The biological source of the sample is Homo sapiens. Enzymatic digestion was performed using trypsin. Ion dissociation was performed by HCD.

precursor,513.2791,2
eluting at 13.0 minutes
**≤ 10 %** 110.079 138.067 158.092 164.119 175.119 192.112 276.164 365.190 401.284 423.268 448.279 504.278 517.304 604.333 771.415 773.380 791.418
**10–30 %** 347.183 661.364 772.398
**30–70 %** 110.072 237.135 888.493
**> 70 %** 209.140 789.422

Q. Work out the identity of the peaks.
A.
110.072 → immonium H
158.092 → y1-NH3+
175.119 → y1+
209.140 → a2+
237.135 → b2+
276.164 → y2+
347.183 → b3-H2O+
365.190 → b3+
504.278 → p-H2O++
517.304 → y4+
661.364 → y6+
771.415 → y7-H2O+
772.398 → y7-NH3+
789.422 → y7+
888.493 → y8+

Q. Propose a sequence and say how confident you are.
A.
#1 HVQGSLQTR [secure, 99%]

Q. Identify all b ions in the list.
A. b2 and b3.